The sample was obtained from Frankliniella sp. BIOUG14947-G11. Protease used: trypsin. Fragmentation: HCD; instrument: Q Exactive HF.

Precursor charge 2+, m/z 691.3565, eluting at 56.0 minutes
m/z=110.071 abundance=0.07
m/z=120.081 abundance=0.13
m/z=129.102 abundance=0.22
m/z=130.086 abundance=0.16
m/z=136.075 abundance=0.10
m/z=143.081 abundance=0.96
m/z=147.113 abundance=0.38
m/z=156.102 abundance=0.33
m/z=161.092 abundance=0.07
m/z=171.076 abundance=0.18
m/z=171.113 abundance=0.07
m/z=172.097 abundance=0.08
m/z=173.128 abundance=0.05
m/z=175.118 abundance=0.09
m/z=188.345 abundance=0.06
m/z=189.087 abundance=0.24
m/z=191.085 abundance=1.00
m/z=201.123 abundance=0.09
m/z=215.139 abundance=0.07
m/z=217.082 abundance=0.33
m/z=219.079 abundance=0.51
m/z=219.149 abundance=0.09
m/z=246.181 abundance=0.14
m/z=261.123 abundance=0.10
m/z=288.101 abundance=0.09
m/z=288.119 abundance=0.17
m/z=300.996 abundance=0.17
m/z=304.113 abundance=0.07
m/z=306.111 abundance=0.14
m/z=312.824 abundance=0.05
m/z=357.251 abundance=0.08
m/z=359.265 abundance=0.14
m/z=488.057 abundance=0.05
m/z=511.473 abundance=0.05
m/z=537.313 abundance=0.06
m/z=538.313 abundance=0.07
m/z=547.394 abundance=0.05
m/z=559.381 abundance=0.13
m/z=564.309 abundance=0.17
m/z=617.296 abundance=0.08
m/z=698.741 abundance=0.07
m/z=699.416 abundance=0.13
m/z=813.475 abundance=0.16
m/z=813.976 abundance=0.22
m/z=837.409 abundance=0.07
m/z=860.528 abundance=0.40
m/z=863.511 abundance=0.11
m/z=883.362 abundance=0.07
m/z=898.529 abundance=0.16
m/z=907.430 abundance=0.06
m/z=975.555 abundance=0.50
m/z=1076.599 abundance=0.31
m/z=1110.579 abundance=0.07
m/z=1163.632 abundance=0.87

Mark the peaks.
147.113	y1
246.181	y2
359.265	y3
559.381	y4
860.528	y7
975.555	y8
1076.599	y9
1163.632	y10
219.079	b2
306.111	b3
129.102	y1-H2O
130.086	y1-NH3
288.101	b3-H2O
191.085	a2
161.092	internal-ST-CO
171.076	internal-ST-H2O
171.113	internal-GL
189.087	internal-ST
217.082	internal-TD
304.113	internal-STD

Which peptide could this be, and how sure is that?
SMSTDGLMK(+72.02)LVK - 90%

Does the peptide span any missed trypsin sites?
No site was missed.